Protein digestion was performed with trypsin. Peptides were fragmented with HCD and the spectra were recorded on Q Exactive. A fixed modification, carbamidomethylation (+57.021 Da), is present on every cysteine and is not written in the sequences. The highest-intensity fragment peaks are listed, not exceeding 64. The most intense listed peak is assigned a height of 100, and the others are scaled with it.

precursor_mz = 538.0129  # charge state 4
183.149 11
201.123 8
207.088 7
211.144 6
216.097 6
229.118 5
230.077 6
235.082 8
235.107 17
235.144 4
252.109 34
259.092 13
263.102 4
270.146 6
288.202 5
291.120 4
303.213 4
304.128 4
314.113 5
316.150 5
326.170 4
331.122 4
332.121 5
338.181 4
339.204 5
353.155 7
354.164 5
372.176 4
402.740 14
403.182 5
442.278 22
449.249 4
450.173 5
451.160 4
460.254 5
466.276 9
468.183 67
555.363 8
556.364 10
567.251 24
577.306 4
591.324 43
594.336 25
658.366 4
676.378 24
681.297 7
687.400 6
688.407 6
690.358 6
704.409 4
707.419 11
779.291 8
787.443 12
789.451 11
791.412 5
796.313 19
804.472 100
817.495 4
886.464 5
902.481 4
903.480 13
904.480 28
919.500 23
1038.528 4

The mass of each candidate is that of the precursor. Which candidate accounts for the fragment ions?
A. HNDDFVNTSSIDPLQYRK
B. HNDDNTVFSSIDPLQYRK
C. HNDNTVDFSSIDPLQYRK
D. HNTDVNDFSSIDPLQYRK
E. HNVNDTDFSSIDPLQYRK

Option D: HNTDVNDFSSIDPLQYRK.

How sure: high, 99%
Annotation:
PL-CO internal 183.149
SI internal 201.123
PL internal 211.144
NT internal 216.097
ID internal 229.118
ND internal 230.077
b2-NH3+ 235.082
FS internal 235.107
b2+ 252.109
DF internal 263.102
y2+ 303.213
TDV internal 316.150
IDP internal 326.170
NTD internal 331.122
PLQ internal 339.204
b3+ 353.155
y6++ 402.740
SSID internal 403.182
y3-NH3+ 449.249
b4-H2O+ 450.173
b4-NH3+ 451.160
y7++ 460.254
y3+ 466.276
b4+ 468.183
b5+ 567.251
y4-NH3+ 577.306
y4+ 594.336
PLQYR internal 658.366
b6+ 681.297
y5+ 707.419
b7-NH3+ 779.291
y6-NH3+ 787.443
y6+ 804.472
y7-NH3+ 902.481
y7+ 919.500